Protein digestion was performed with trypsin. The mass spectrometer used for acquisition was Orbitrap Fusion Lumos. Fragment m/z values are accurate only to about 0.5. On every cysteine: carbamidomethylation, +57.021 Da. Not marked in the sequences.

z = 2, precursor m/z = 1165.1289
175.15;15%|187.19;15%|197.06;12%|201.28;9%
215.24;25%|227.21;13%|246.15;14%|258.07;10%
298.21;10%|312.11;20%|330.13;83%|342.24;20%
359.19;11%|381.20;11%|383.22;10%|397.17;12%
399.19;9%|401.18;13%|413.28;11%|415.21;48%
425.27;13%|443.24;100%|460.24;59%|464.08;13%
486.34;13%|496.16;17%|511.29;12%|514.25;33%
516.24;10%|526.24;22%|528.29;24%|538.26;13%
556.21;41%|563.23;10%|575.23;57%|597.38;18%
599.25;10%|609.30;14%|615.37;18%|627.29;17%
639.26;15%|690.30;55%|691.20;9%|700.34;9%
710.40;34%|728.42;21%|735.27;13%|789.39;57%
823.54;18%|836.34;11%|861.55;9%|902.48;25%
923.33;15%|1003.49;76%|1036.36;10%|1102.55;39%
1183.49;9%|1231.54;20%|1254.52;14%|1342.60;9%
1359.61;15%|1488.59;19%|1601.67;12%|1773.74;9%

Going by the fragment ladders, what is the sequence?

Neutral mass 2328.243 Da (precursor m/z 1165.1289, 2+).

The y-ion series, read from the C-terminus, with a start of 19.018 (water plus a proton):
y1 175.15: +156.13 = R
y2 246.15: +71.00 = A
y3 359.19: +113.04 = L/I
y4 460.24: +101.05 = T
y5 575.23: +114.99 = D
y6 690.30: +115.07 = D
y7 789.39: +99.09 = V
y8 902.48: +113.09 = L/I
y9 1003.49: +101.01 = T
y10 1102.55: +99.06 = V
y11 1231.54: +128.99 = E
y12 1359.61: +128.07 = K/Q
y13 1488.59: +128.98 = E
y14 1601.67: +113.08 = L/I
y16 1773.74: +172.07 = a gap that fits A + T, or D + G (order open)
Last y -> MH+ (whole peptide): 555.51 = a gap of unknown composition

In the b series, reading runs from the N-terminus and begins at a proton (1.007):
b2 215.24: +214.23 = a gap that fits D + V, or L/I + T (order open)
b3 330.13: +114.89 = D
b4 443.24: +113.11 = L/I
b5 556.21: +112.97 = L/I
b6 627.29: +71.08 = A
b7 728.42: +101.13 = T

The steps fix {214.23}DLLATLE(K/Q)EVTLVDDTLAR, where a mass stands for residues that they leave open. Each L may be isoleucine.

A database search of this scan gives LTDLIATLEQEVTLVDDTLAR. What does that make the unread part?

214.23: LT, 214.132 by calculation
The peptide's calculated mass is 2328.242 Da.

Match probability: 99%
Fragment matches:
| m/z | ion |
|---|---|
| 175.15 | y1 |
| 187.19 | a2 |
| 197.06 | b2-H2O |
| 215.24 | b2 |
| 246.15 | y2 |
| 312.11 | b3-H2O |
| 330.13 | b3 |
| 342.24 | y3-NH3 |
| 359.19 | y3 |
| 415.21 | a4 |
| 425.27 | b4-H2O |
| 443.24 | b4 |
| 460.24 | y4 |
| 528.29 | a5 |
| 538.26 | b5-H2O |
| 556.21 | b5 |
| 575.23 | y5 |
| 599.25 | a6 |
| 609.30 | b6-H2O |
| 627.29 | b6 |
| 690.30 | y6 |
| 691.20 | y6 isotope |
| 700.34 | a7 |
| 710.40 | b7-H2O |
| 728.42 | b7 |
| 789.39 | y7 |
| 823.54 | b8-H2O |
| 902.48 | y8 |
| 1003.49 | y9 |
| 1102.55 | y10 |
| 1231.54 | y11 |
| 1342.60 | y12-NH3 |
| 1359.61 | y12 |
| 1488.59 | y13 |
| 1601.67 | y14 |
| 1773.74 | y16 |